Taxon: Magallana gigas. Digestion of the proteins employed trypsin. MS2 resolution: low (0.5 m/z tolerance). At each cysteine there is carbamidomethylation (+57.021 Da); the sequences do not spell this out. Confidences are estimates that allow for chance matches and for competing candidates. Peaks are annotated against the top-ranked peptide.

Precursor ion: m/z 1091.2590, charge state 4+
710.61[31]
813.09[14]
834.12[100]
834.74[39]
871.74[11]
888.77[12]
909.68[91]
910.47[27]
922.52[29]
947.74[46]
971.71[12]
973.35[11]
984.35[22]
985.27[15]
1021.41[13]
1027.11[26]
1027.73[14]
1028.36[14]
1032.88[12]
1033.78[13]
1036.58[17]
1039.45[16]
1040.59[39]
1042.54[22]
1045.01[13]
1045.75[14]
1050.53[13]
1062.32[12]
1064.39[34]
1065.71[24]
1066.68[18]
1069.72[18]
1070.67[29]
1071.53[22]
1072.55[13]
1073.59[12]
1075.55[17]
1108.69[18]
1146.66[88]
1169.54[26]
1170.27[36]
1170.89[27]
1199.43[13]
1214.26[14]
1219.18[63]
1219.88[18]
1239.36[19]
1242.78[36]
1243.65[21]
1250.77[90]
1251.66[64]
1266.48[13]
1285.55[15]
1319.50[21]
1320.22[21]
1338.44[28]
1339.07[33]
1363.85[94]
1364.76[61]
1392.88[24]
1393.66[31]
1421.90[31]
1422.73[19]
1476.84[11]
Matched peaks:
813.09: y13++
834.12: y21+++
909.68: y23+++
947.74: y24+++
973.35: y8+
1021.41: b10-H2O+
1039.45: b10+
1146.66: b21++
1170.27: y30+++
1219.18: y31+++
1242.78: y32+++
1250.77: y21++
1266.48: b12+
1319.50: y34+++
1363.85: y23++
1392.88: y36+++
1421.90: y37+++
ID: VSYGTEAFAINLQQNPEPCDGEVAFHFNPRPGEQQCVR
Confidence: confident
Molecular formula: C189H281N55O61S2 | Share of listed intensity explained: 43% | Cleavages seen: 14 of 37 | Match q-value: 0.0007 | Observed mass: 4361.007 Da | Order not fixed by the main ion series: Y3-G4, T5-E6, A9-I10, N11-L12, P16-E17, P18-G21, E22-F25, H26-R30, P31-R38